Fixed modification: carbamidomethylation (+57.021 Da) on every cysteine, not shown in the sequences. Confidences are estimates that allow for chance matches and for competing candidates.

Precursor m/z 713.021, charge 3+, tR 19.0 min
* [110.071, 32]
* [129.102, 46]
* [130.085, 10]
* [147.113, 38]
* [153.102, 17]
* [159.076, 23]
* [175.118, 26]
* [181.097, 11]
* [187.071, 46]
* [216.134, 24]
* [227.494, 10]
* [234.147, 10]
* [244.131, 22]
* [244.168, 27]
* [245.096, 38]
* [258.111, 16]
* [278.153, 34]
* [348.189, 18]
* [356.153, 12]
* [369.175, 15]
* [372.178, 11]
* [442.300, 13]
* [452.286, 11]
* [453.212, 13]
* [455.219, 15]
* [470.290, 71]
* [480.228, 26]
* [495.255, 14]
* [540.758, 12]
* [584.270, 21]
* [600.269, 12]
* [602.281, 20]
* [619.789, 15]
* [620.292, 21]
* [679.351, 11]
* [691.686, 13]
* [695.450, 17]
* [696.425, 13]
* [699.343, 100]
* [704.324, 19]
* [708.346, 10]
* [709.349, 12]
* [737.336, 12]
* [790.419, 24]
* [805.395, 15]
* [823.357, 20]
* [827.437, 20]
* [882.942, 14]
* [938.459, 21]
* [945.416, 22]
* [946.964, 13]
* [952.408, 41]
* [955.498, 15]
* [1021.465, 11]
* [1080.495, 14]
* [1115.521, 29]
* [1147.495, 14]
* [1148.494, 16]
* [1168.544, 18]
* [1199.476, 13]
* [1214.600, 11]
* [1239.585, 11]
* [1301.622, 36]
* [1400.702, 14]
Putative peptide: PM[+15.9949]QGVAHVSVCQKPYTYR
ID confidence: 0.55
Alternative assignments: P[+15.9949]MQGVAHVSVCQKPYTYR, probability 0.30
These differ only in where the modification sits.
Taxon: Bos taurus
Assignments, taking the likeliest candidate: 699.343 y5; 245.096 b2; 1301.622 y10; 110.071 imm. H; 1115.521 y8; 175.118 y1; 938.459 y7-NH3; 827.437 y6; 369.175 b7 2+; 955.498 y7; 882.942 y15 2+; 1400.702 y11; 453.212 b9-H2O 2+; 946.964 y16 2+; 600.269 b6; 737.336 b7; 1214.600 y9; 181.097 b2-CH4SO

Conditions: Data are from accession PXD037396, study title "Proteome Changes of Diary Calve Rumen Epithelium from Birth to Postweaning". organism=Bos taurus. Experimental condition: strain: Holstein; material: rumen epithelium. Enzyme used for proteolysis: trypsin. Spectra were acquired by HCD fragmentation; the instrument was Q Exactive HF.